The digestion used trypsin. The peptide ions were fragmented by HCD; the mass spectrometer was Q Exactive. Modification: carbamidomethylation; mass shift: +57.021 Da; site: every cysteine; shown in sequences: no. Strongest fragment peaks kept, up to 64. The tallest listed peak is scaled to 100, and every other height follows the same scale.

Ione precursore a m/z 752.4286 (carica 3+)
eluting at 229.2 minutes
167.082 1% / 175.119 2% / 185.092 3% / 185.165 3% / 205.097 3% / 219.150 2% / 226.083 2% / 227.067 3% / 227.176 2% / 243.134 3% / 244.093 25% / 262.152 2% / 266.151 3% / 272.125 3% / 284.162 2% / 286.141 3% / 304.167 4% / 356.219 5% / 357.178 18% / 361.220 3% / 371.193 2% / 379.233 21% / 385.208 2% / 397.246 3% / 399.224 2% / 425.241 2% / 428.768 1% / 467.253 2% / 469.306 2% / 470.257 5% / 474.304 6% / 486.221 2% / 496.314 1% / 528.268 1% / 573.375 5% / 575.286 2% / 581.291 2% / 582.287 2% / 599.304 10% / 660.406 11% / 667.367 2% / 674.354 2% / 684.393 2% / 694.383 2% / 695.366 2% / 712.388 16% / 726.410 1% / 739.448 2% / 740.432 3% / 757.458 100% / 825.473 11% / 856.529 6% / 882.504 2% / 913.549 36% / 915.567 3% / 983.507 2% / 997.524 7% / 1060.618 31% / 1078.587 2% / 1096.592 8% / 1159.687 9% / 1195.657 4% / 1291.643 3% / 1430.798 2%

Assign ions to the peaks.
175.12 y1 +R
262.15 y2 +S
361.22 y3 +V
474.30 y4 +I
573.38 y5 +V
660.41 y6 +S
757.46 y7 +P
379.23 y7++
856.53 y8 +V
428.77 y8++
913.55 y9 +G
1060.62 y10 +F
1159.69 y11 +V
1430.80 y14 +GDV
244.09 b2 +DQ
357.18 b3 +L
470.26 b4 +L
599.30 b5 +E
712.39 b6 +L
825.47 b7 +I
882.50 b8 +G
997.52 b9 +D
1096.59 b10 +V
1195.66 b11 +V
739.45 y7-H2O
740.43 y7-NH3
226.08 b2-H2O
227.07 b2-NH3
581.29 b5-H2O
694.38 b6-H2O
695.37 b6-NH3
1078.59 b10-H2O
684.39 a6
167.08 int. PS-H2O
185.09 int. PS
205.10 int. FG
227.18 int. LL
243.13 int. LE
266.15 int. VPS-H2O
272.13 int. GDV
284.16 int. VPS
286.14 int. IGD
304.17 int. VFG
356.22 int. LLE
371.19 int. GDVV
385.21 int. IGDV
397.25 int. PSVI
399.22 int. LIGD
469.31 int. LLEL
496.31 int. PSVIV

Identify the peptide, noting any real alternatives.
DQLLELIGDVVFGVPSVIVSR
Reliability: 99%

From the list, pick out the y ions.
y1, y2, y3, y4, y5, y6, y7, y8, y9, y10, y11 and y14.